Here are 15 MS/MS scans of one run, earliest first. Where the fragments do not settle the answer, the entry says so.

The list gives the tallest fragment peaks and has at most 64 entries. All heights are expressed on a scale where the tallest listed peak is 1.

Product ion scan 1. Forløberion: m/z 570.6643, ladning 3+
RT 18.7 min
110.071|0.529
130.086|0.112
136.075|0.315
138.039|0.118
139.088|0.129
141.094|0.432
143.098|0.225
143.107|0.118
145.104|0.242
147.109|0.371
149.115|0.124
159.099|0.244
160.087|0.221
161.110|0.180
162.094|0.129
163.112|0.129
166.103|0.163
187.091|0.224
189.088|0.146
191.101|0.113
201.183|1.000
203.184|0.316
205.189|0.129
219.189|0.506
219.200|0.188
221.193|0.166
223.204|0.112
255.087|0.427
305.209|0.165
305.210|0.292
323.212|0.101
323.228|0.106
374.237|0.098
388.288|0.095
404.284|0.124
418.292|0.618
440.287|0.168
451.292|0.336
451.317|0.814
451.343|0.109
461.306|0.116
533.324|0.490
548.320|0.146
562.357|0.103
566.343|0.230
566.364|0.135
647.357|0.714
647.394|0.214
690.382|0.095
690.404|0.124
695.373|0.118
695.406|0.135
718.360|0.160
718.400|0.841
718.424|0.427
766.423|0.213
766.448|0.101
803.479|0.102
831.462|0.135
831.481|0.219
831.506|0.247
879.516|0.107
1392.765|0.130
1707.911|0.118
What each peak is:
- y1 +K(itraq8), 451.317
- y2 +D, 566.343
- y4 +AE, 766.423
- y5 +L, 879.516
- b1 +(itraq8)-L, 418.292
- b2 +N(deam), 533.324
- b3 +N, 647.357
- b4 +A, 718.400
- b5 +I, 831.481
- a4, 690.404
- tag ion, 305.210
Candidates:
* (itraq8)-LN(deam)NAILAEDK(itraq8): almost certain
Mods: an iTRAQ 8-plex tag on the N-terminus, deamidation on N2 and an iTRAQ 8-plex tag on K10
Calculated monoisotopic mass: 1708.9821 Da
Precursor mass error: -6.4 ppm
From protein: Adenosine kinase (Ahy_A02g005504, A0A445E7D6)
Precursor neutral mass: 1708.971 Da
Order not shown by the fragments: A7-E8

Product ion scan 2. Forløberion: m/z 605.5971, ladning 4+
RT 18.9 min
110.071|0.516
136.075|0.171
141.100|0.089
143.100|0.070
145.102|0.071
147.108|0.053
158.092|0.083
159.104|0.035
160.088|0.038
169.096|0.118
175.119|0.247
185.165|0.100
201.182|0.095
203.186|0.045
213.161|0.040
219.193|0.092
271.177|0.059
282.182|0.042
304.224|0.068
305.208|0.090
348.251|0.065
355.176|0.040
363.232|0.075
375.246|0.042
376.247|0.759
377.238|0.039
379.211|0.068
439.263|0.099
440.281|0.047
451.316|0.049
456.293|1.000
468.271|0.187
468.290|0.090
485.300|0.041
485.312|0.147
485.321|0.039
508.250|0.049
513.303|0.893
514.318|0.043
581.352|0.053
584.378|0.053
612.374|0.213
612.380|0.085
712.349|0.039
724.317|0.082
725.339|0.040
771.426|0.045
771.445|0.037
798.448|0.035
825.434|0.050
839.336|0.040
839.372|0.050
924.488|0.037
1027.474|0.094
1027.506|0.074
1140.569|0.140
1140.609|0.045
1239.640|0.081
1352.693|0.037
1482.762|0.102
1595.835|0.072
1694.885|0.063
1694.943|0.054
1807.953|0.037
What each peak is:
- y1 +R, 175.119
- y4 +PAL, 456.293
- y7 +SID, 771.445
- y14, 1482.762
- y15 +I, 1595.835
- y16 +V, 1694.943
- b1 +(itraq8)-A, 376.247
- b2 +H, 513.303
- b3 +V, 612.374
- b4++ +I, 363.232
- y1-NH3, 158.092
- y2-NH3, 271.177
- y4-NH3, 439.263
- a1, 348.251
- a2, 485.312
- a3, 584.378
- int. PA, 169.096
- int. VI-CO, 185.165
- int. VI, 213.161
- int. PAL, 282.182
- imm. H, 110.071
Candidates:
* (itraq8)-AHVIVIGATN(deam)RPNSIDPALR: about even
* (itraq8)-AHVIVIGATNRPN(deam)SIDPALR: less likely
Precursor neutral mass: 2418.359 Da

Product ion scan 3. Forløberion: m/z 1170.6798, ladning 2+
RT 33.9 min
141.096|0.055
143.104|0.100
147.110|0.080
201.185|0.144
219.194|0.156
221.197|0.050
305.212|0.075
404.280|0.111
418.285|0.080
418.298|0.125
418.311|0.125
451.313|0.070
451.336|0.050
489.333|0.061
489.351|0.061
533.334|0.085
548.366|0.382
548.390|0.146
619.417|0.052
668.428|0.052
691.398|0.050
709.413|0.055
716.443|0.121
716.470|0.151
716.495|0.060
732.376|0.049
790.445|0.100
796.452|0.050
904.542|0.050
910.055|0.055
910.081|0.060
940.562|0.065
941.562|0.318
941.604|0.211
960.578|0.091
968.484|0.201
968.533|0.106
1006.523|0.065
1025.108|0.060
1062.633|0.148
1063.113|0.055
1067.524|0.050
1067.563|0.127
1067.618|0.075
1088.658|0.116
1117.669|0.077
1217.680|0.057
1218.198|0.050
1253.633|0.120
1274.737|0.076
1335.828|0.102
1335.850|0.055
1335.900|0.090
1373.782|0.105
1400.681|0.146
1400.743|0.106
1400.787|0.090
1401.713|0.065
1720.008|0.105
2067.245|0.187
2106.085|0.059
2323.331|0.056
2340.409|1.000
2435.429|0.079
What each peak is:
- b1 +(itraq8)-V, 404.280
- b2 +E, 533.334
- b4 +TG, 691.398
- b7 +VLK(itraq8), 1335.850
- b11, 1720.008
- b12++ +V, 910.055
- b13++ +T, 960.578
- b14 +F, 2067.245
- b15++ +G, 1062.633
- b14-H2O++, 1025.108
- tag ion, 305.212
Candidates:
* (itraq8)-VETGVLK(itraq8)PGMVVTFGPT: more likely than not
Precursor neutral mass: 2339.345 Da

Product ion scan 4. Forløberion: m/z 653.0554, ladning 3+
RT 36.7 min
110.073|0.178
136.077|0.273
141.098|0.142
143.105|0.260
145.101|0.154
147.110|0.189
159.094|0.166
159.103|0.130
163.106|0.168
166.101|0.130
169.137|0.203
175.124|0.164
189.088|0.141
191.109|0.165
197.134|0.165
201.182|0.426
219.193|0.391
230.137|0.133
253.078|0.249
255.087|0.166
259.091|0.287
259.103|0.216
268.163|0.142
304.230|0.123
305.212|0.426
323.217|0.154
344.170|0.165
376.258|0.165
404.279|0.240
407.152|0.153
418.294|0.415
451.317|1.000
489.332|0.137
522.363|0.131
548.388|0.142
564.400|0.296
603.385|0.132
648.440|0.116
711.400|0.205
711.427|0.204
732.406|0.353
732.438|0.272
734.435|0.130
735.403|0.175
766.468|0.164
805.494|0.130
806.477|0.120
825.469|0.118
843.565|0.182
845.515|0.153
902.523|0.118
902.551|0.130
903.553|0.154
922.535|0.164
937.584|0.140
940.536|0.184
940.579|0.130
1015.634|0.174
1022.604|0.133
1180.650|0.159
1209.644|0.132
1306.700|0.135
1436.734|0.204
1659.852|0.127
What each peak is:
- y1 +K(itraq8), 451.317
- y2 +I, 564.400
- y3 +M(ox), 711.427
- b1 +(itraq8)-L, 418.294
- b2 +A, 489.332
- b3 +N, 603.385
- b4 +E, 732.406
- b5 +I, 845.515
- b6 +G, 902.523
- tag ion, 305.212
Candidates:
* (itraq8)-LANEIGFPVM(ox)IK(itraq8) with an M+1 precursor: almost certain
Mods: an iTRAQ 8-plex tag on the N-terminus, oxidation on M10 and an iTRAQ 8-plex tag on K12
Calculated monoisotopic mass: 1955.1375 Da
Precursor neutral mass: 1956.144 Da (M+1 peak)
Order not shown by the fragments: F7-V9

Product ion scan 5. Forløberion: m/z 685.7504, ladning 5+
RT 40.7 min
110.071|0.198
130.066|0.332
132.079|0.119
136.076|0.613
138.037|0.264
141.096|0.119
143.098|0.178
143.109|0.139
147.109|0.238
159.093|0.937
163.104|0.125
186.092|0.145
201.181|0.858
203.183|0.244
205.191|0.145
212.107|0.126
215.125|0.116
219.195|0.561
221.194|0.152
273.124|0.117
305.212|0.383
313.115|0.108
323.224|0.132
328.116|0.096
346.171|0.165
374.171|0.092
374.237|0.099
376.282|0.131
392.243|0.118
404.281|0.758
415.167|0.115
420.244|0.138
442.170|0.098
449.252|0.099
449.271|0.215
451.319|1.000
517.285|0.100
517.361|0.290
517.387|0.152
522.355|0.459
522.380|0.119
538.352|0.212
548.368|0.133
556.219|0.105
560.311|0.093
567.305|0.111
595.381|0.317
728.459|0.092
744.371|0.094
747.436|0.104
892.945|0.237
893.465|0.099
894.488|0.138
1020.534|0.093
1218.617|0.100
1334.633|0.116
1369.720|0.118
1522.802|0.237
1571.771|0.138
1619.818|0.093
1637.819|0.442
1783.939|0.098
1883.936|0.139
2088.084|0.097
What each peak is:
- y1 +K(itraq8), 451.319
- y2 +A, 522.355
- b1 +(itraq8)-S, 392.243
- b2 +G, 449.271
- b11, 1522.802
- b12 +N(deam), 1637.819
- b13++ +F, 892.945
- b14 +V, 1883.936
- b16 +FG, 2088.084
- b12-H2O, 1619.818
- int. PDN(deam), 328.116
- imm. Y, 136.076
- imm. W, 159.093
- tag ion, 305.212
Candidates:
* (itraq8)-SGPYGQIFRPDN(deam)FVFGQSGAGNNWAK(itraq8) with an M+1 precursor: less likely
* (itraq8)-SGPYGQIFRPDN(deam)FVFGQSGAGN(deam)NWAK(itraq8): less likely
* (itraq8)-SGPYGQIFRPDN(deam)FVFGQSGAGNN(deam)WAK(itraq8): less likely
* (itraq8)-SGPYGQIFRPDN(deam)FVFGQ(deam)SGAGNNWAK(itraq8): less likely
Precursor neutral mass: 3423.716 Da (M+1 peak)

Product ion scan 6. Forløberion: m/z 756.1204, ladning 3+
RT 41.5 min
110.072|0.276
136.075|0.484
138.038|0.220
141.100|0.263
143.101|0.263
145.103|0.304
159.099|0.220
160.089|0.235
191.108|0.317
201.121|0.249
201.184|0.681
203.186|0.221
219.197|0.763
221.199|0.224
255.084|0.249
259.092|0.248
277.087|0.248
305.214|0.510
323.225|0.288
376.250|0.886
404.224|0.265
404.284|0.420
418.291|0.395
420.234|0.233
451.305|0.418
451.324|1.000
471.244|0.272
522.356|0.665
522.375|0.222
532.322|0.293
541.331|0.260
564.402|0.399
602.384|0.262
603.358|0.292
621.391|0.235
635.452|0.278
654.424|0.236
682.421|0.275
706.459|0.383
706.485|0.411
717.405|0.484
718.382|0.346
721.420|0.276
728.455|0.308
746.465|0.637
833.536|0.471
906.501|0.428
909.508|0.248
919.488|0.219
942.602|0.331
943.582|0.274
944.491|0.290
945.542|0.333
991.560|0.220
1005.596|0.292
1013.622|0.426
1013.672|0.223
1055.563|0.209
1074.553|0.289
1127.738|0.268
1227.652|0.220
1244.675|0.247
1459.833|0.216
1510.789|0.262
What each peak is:
- y1 +K(itraq8), 451.324
- y2 +A, 522.356
- y3 +L, 635.452
- y4 +A, 706.485
- b1 +(itraq8)-I, 418.291
- b4 +NLT, 746.465
- b6 +PV, 942.602
- b7 +A, 1013.622
- b11, 1459.833
- b4-H2O, 728.455
- tag ion, 305.214
Candidates:
* (itraq8)-INLTPVALM(ox)EGVALAK(itraq8) with an M+2 precursor: almost certain
Mods: an iTRAQ 8-plex tag on the N-terminus, oxidation on M9 and an iTRAQ 8-plex tag on K16
Calculated monoisotopic mass: 2263.3435 Da
Precursor neutral mass: 2265.339 Da (M+2 peak)
Order not shown by the fragments: N2-T4, P5-V6, L8-G11

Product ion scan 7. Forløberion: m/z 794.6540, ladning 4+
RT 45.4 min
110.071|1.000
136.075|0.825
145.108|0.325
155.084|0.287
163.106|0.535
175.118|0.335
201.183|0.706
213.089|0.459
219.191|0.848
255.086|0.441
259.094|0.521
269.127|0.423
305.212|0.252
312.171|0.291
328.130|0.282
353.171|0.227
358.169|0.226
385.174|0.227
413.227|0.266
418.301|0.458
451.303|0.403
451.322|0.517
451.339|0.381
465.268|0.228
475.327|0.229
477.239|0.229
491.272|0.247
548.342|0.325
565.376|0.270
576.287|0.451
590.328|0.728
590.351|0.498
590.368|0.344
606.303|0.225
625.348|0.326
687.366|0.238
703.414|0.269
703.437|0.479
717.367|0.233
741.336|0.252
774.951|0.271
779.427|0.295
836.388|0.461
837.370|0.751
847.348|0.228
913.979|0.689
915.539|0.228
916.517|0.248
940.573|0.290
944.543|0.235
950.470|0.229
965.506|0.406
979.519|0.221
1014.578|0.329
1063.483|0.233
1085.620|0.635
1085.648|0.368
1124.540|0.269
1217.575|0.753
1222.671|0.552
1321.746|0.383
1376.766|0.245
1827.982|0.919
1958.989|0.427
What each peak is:
- y1 +R, 175.118
- y3 +TH, 413.227
- y4 +Y, 576.287
- y6 +EM, 836.388
- y8 +NI, 1063.483
- y10 +PG, 1217.575
- b2 +(itraq8)-GI, 475.327
- b3 +D, 590.351
- b4 +I, 703.437
- b7 +PDV, 1014.578
- b8 +A, 1085.620
- b9 +H, 1222.671
- b10 +V, 1321.746
- b12++ +IN, 774.951
- b14++ +YD, 913.979
- b15++ +M, 979.519
- int. PGN, 269.127
- imm. H, 110.071
- imm. Y, 136.075
- tag ion, 305.212
Candidates:
* (itraq8)-GIDIPDVAHVINYDMPGNIEMYTHR with an M+1 precursor: almost certain
Mods: an iTRAQ 8-plex tag on the N-terminus
Calculated monoisotopic mass: 3173.5581 Da
Precursor neutral mass: 3174.587 Da (M+1 peak)
Order not shown by the fragments: G1-I2, P5-V7, I11-N12, Y13-D14, P16-G17, N18-I19, E20-M21, T23-H24

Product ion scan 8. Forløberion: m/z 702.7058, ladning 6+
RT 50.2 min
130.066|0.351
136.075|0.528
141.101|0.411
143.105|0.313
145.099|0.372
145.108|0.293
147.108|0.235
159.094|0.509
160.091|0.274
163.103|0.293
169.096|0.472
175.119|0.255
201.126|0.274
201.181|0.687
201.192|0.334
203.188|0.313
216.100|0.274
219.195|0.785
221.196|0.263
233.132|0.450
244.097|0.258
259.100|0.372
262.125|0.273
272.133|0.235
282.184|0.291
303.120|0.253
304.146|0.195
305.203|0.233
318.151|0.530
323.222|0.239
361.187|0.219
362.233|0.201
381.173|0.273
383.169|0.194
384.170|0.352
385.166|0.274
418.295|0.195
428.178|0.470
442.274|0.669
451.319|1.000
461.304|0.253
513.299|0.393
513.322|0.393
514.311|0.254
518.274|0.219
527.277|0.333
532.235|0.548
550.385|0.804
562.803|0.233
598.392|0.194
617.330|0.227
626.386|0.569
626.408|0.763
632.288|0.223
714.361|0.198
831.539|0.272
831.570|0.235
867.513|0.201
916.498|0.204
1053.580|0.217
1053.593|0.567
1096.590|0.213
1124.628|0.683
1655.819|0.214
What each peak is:
- y1 +K(itraq8), 451.319
- y2 +V, 550.385
- y5 +PAI, 831.570
- b1 +(itraq8)-H, 442.274
- b2 +A, 513.299
- b3 +L, 626.386
- b4++ +P, 362.233
- b6 +SG, 867.513
- b8 +EG, 1053.580
- b8++, 527.277
- b9++ +A, 562.803
- b14, 1655.819
- b8-H2O++, 518.274
- a3, 598.392
- int. NFV, 361.187
- int. PSGEG, 428.178
- imm. Y, 136.075
- imm. W, 159.094
Candidates:
* (itraq8)-HALPSGEGAPYGVDISTGGIANSFTNFVWEPAIVK(itraq8) with an M+1 precursor: less likely
* (itraq8)-HALPSGEGAPYGVDISTGGIANSFTN(deam)FVWEPAIVK(itraq8): less likely
* (itraq8)-HALPSGEGAPYGVDISTGGIAN(deam)SFTNFVWEPAIVK(itraq8): less likely
Precursor neutral mass: 4210.191 Da (M+1 peak)

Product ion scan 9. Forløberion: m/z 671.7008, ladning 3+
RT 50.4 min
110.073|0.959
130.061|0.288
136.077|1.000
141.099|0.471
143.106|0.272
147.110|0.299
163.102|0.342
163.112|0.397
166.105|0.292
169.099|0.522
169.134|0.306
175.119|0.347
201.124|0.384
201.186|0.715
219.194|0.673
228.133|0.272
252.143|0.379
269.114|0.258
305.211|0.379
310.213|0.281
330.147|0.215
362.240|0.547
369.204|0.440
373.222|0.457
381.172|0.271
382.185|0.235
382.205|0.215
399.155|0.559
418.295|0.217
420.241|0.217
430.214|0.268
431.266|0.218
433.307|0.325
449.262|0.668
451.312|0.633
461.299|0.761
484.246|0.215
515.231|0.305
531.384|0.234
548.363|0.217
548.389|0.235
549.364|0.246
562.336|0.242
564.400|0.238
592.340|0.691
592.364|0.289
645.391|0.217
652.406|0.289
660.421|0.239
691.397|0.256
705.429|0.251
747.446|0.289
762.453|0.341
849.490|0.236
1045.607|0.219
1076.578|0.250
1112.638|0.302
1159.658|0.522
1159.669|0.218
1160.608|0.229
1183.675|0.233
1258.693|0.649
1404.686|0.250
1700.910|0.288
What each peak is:
- y4, 515.231
- b1 +(itraq8)-G, 362.240
- b2 +V, 461.299
- b3 +M, 592.340
- b4 +L, 705.429
- b5 +G, 762.453
- b8 +ADQ, 1076.578
- a2, 433.307
- imm. H, 110.073
Candidates:
* (itraq8)-GVMLGADQPVILHMLD: more likely than not
Precursor neutral mass: 2012.081 Da

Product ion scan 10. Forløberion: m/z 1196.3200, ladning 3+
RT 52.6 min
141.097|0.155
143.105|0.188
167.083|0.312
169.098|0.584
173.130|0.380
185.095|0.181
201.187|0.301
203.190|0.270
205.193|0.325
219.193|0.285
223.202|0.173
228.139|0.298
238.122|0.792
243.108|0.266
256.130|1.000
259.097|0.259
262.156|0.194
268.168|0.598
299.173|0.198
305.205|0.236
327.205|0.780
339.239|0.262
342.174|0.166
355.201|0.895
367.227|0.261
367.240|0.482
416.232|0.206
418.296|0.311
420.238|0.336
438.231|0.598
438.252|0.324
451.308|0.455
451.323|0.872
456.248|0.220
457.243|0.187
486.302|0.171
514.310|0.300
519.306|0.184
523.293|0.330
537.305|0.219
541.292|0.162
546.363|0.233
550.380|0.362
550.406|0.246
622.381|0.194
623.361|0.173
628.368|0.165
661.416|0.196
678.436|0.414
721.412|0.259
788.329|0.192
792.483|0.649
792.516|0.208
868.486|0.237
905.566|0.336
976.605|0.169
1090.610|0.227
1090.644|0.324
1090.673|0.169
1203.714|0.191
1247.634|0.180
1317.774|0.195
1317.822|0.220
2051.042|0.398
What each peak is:
- y1 +K(itraq8), 451.323
- y2 +V, 550.380
- y3 +Q, 678.436
- y4 +N, 792.483
- y5 +I, 905.566
- y6 +A, 976.605
- y7 +N, 1090.644
- y8 +L, 1203.714
- y9 +N, 1317.774
- b5, 456.248
- y3-NH3, 661.416
- b5-H2O, 438.231
- b6-H2O, 537.305
- a2, 173.130
- int. GGQ, 243.108
- int. NLN, 342.174
Candidates:
* TVPSAVPAVVFLSGGQSEEEATLNLNAINQVK(itraq8): highly likely
Mods: an iTRAQ 8-plex tag on K32
Calculated monoisotopic mass: 3585.9197 Da
Precursor mass error: +5.1 ppm
Precursor neutral mass: 3585.938 Da
Order not shown by the fragments: T1-A5, V6-L23

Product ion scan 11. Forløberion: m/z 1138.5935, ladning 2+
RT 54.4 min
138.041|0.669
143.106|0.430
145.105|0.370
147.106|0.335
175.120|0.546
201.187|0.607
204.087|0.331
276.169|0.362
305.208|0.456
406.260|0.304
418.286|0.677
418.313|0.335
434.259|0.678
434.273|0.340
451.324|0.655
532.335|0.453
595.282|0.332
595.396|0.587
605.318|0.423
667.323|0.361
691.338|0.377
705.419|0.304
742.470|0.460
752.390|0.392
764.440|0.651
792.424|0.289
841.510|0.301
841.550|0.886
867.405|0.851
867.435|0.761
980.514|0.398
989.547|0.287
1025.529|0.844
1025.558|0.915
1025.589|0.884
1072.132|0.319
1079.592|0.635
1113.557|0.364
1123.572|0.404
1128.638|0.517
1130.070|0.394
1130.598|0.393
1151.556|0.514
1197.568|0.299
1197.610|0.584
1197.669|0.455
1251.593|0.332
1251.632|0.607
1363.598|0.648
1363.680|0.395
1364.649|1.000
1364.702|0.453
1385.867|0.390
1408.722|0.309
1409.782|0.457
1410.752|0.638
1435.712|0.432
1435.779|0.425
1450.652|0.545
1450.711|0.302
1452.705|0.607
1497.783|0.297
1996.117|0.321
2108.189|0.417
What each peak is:
- y1 +R, 175.120
- y6, 764.440
- y8 +NF, 1025.558
- y10 +GN(deam), 1197.610
- y12 +LV, 1409.782
- b1 +(itraq8)-E, 434.259
- b3 +GN, 605.318
- b4 +F, 752.390
- b5 +D, 867.405
- b6 +L, 980.514
- b9 +VGN(deam), 1251.632
- y9-NH3, 1123.572
- a1, 406.260
- p-NH3++, 1130.070
Candidates:
* (itraq8)-EGNFDLVGN(deam)NFPVFFVR: almost certain
Mods: an iTRAQ 8-plex tag on the N-terminus and deamidation on N9
Calculated monoisotopic mass: 2275.1580 Da
Precursor mass error: +6.3 ppm
From protein: Catalase (Ahy_A07g034852, A0A445CCX1)
Precursor neutral mass: 2275.172 Da
Order not shown by the fragments: G2-N3, G8-N9, N10-F11, P12-V16

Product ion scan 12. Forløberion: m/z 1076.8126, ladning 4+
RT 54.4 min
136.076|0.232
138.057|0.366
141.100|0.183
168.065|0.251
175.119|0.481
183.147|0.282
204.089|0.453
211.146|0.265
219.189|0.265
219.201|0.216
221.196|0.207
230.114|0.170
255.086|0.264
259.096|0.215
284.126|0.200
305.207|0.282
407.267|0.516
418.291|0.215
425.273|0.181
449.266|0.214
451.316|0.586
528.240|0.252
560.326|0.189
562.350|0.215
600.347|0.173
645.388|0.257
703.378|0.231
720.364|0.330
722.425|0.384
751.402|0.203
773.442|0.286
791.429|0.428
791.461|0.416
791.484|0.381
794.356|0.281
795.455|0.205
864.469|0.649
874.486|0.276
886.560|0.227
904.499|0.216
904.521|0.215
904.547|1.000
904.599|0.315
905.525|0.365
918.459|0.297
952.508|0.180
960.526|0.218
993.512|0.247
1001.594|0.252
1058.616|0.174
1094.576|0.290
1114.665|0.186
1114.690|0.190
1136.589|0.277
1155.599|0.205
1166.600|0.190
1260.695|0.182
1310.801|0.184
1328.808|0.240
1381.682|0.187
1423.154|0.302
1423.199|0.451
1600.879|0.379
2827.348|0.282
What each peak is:
- y1 +R, 175.119
- y7, 864.469
- y8 +E, 993.512
- b2 +(itraq8)-GS, 449.266
- b3 +I, 562.350
- b5 +TQ, 791.461
- b6 +I, 904.547
- b7 +P, 1001.594
- b8 +I, 1114.665
- b10 +LT, 1328.808
- y16-H2O++, 918.459
- y25-NH3, 2827.348
- b4-H2O, 645.388
- b5-H2O, 773.442
- b10-H2O, 1310.801
- b19-NH3++, 1166.600
- int. PILT, 425.273
- imm. Y, 136.076
Candidates:
* (itraq8)-GSITQIPILTMPNDDITHPTPDLTGYITEGQIYIDR with an M+1 precursor: more likely than not
* (itraq8)-GSITQIPILTMPN(deam)DDITHPTPDLTGYITEGQIYIDR: less likely
Precursor neutral mass: 4303.221 Da (M+1 peak)

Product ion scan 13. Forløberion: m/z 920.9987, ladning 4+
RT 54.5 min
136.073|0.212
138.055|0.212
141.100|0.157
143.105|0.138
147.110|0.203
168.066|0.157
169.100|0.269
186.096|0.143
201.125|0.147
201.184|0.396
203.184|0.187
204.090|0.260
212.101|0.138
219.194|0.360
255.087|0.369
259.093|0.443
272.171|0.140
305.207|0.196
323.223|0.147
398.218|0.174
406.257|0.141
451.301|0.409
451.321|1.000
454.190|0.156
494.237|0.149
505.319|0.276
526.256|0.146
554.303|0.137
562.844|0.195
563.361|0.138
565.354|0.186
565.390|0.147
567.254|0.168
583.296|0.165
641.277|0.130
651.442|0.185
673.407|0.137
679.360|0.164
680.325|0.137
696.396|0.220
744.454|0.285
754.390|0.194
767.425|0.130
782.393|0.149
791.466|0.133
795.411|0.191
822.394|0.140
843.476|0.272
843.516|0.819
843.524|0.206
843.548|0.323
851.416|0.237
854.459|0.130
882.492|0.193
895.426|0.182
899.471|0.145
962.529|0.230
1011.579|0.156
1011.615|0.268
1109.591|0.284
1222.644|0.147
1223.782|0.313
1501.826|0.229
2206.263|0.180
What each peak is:
- y1 +K(itraq8), 451.321
- y2 +N, 565.354
- y3 +M, 696.396
- y4 +A, 767.425
- y7 +N(deam)LN, 1109.591
- b1 +(itraq8)-T, 406.257
- b2 +V, 505.319
- b4 +PA, 673.407
- b5 +A, 744.454
- b6 +V, 843.524
- b8 +PA, 1011.615
- b10 +IV, 1223.782
- y3-NH3, 679.360
Candidates:
* (itraq8)-TVPAAVPAIVFLSGGQSEEEATLN(deam)LNAMNK(itraq8): about even
* (itraq8)-TVPAAVPAIVFLSGGQSEEEATLNLN(deam)AMNK(itraq8): less likely
Precursor neutral mass: 3679.966 Da

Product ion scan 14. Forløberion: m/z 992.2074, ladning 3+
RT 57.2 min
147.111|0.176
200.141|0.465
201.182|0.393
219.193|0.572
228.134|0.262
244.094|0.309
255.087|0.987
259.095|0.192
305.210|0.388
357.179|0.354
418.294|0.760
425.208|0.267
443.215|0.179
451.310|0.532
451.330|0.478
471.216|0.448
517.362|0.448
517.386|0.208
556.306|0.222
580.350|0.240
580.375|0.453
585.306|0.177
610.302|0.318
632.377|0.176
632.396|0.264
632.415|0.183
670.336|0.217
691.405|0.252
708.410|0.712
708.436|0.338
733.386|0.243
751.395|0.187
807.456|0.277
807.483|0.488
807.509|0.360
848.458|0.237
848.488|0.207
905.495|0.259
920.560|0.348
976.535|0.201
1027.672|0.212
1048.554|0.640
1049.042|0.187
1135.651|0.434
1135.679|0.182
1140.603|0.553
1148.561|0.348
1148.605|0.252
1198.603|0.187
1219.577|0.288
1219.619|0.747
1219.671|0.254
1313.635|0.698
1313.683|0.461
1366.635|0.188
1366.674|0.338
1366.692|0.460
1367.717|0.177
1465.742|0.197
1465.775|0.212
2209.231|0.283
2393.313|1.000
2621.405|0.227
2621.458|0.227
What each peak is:
- y1 +K(itraq8), 451.310
- y2 +E, 580.350
- y3 +Q, 708.410
- y4 +V, 807.483
- y5 +L, 920.560
- y7 +SQ, 1135.651
- b1 +(itraq8)-L, 418.294
- b2 +V, 517.362
- b3 +D, 632.396
- b5 +TN(deam), 848.458
- b6 +G, 905.495
- b7 +A, 976.535
- b9 +GD, 1148.561
- b10 +A, 1219.619
- b11 +F, 1366.674
- b12 +V, 1465.742
- y3-NH3, 691.405
- tag ion, 305.210
Candidates:
* (itraq8)-LVDTN(deam)GAGDAFVGGFLSQLVQEK(itraq8): almost certain
Mods: an iTRAQ 8-plex tag on the N-terminus, deamidation on N5 and an iTRAQ 8-plex tag on K23
Calculated monoisotopic mass: 2973.5909 Da
Precursor mass error: +3.2 ppm
Precursor neutral mass: 2973.600 Da
Order not shown by the fragments: T4-N5, G8-D9, G13-L16, S17-Q18

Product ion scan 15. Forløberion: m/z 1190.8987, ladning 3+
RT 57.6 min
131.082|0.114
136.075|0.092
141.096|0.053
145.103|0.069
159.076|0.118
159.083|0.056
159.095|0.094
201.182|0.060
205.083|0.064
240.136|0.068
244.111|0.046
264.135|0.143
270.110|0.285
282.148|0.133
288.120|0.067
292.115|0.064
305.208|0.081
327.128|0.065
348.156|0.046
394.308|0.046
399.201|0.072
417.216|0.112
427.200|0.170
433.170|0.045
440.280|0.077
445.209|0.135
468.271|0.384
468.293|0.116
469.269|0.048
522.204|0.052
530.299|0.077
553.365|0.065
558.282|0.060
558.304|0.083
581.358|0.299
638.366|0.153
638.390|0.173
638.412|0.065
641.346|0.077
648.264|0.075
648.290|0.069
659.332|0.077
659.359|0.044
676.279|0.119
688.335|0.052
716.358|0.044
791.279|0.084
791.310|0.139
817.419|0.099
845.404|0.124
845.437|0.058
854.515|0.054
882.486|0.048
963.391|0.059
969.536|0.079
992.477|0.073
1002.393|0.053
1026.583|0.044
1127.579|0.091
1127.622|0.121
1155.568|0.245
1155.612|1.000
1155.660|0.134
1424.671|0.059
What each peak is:
- y2 +AD, 205.083
- y3 +S, 292.115
- b1 +(itraq8)-Y, 468.271
- b2 +L, 581.358
- b3 +G, 638.390
- b5 +PF, 882.486
- b6 +S, 969.536
- b8 +GE, 1155.612
- a1, 440.280
- a2, 553.365
- a5, 854.515
- int. PPS-H2O, 264.135
- int. PGD, 270.110
- int. PPS, 282.148
- int. TGE, 288.120
- int. PSY, 348.156
- int. PGDY, 433.170
- int. PPSY, 445.209
- imm. Y, 136.075
Candidates:
* (itraq8)-YLGPFSGEPPSYLTGEFPGDYGWDTAGLSAD: highly likely
Mods: an iTRAQ 8-plex tag on the N-terminus
Calculated monoisotopic mass: 3569.6458 Da
Precursor mass error: +8.0 ppm
Precursor neutral mass: 3569.674 Da
Order not shown by the fragments: P4-F5, G7-E8, P9-L28, A30-D31

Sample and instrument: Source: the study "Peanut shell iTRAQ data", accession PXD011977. Species sampled: Arachis hypogaea. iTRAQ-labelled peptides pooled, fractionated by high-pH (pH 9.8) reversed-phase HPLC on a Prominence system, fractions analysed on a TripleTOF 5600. Experimental condition: run type: fraction series; material: shell; extract: high-pH reversed-phase peptide fraction; itraq channels: mixed treatment conditions. Enzymatic digestion was performed using trypsin. MS used: TripleTOF 5600.